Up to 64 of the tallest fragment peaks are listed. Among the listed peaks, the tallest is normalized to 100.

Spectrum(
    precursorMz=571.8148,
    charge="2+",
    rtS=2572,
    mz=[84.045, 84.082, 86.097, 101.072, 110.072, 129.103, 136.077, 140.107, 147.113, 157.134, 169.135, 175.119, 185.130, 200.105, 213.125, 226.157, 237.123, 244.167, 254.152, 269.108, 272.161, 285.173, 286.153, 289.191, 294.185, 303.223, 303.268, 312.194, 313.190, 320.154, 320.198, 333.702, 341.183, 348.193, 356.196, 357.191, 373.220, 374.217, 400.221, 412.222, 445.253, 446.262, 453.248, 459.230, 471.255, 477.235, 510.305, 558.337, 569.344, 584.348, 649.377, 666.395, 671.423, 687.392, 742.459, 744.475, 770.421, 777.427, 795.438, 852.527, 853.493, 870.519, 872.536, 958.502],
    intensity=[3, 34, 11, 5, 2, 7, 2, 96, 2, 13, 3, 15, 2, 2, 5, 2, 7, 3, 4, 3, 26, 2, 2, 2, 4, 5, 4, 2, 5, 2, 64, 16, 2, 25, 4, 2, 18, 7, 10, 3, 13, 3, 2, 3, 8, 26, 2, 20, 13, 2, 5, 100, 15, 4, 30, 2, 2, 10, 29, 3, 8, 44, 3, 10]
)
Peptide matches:
* K[+56.0262]YEPPVPTR	90%
Mods: propionylation on K1 | Error: +1.7 ppm | Intensity explained: 45% | Protein match: 26S proteasome regulatory subunit 4 (PSMC1, P62191) | Position in protein: 24-32 | Taxon: Homo sapiens
Assigned peaks: immonium E-H2O 84.045 | immonium Y 136.077 | a1 157.134 | y1 175.119 | y5²⁺ 285.173 | a2 320.198 | y6²⁺ 333.702 | b2 348.193 | y3-NH3 356.196 | y3 373.220 | b3-H2O 459.230 | b3 477.235 | y5 569.344 | y6 666.395 | y7-H2O 777.427 | y7 795.438 | y8 958.502

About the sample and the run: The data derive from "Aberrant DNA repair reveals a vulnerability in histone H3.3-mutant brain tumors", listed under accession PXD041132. The sample comes from Homo sapiens. Experimental condition: strain: U2OS; material: cells (histone gel bands from total extract). The protein sample was treated with trypsin for digestion. Instrument: Q Exactive HF (fragmentation by HCD).